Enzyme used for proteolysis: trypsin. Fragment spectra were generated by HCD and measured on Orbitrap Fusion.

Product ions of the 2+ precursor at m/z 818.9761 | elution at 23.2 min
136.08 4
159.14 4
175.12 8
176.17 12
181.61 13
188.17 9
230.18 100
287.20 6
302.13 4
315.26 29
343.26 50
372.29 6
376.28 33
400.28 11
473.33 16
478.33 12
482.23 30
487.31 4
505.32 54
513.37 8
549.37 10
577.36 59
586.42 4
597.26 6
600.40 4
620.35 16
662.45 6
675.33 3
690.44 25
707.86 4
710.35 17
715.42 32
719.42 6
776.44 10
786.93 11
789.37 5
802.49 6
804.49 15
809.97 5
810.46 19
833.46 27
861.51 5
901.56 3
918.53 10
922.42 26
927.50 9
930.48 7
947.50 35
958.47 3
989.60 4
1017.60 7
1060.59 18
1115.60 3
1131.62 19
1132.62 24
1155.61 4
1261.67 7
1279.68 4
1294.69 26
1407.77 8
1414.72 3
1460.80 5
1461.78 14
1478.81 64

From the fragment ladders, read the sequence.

The uncharged mass of the precursor at m/z 818.9761 (2+) is 1635.938 Da.

y ions read from the C-terminal end; the starting point is water plus a proton (19.018):
y1 376.28: +357.26 = K(+229.16)
y2 505.32: +129.04 = E
y3 620.35: +115.03 = D
y4 719.42: +99.07 = V
y5 776.44: +57.02 = G
y6 833.46: +57.02 = G
y7 947.50: +114.04 = N
y8 1060.59: +113.09 = L/I
y9 1131.62: +71.03 = A
y10 1294.69: +163.07 = Y
Step from the last y ion to MH+: 342.25 = L/I with the terminal +229.16

b fragments, read from the N-terminus, starting with one proton (1.007):
b1 343.26: +342.25 = L/I with the terminal +229.16
b3 577.36: +234.10 = tentatively A + Y, or F + S, or H + P, order unknown
b4 690.44: +113.08 = L/I
b5 804.49: +114.05 = N
b6 861.51: +57.02 = G
b7 918.53: +57.02 = G
b8 1017.60: +99.07 = V
b9 1132.62: +115.02 = D
b10 1261.67: +129.05 = E
From: last b ion; to: whole peptide (MH+ - H2O); difference: 357.26 = K(+229.16)

Peptide match [TMT6plex]-LYAINGGVDEK[TMT6plex]; calc. mass 1635.924 Da. The masses do not tell L from I, so that choice is not read from the ladders.

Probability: 99%
Peak labels: 376.28 -> y1, 505.32 -> y2, 620.35 -> y3, 719.42 -> y4, 776.44 -> y5, 833.46 -> y6, 947.50 -> y7, 1060.59 -> y8, 1131.62 -> y9, 1294.69 -> y10, 343.26 -> b1, 577.36 -> b3, 690.44 -> b4, 804.49 -> b5, 861.51 -> b6, 918.53 -> b7, 1017.60 -> b8, 1132.62 -> b9, 1261.67 -> b10, 487.31 -> y2-H2O, 930.48 -> y7-NH3, 1115.60 -> b9-NH3, 315.26 -> a1, 478.33 -> a2, 549.37 -> a3, 662.45 -> a4, 989.60 -> a8, 809.97 -> precursor-H2O^2+, 810.46 -> precursor-NH3^2+, 136.08 -> Imm-Y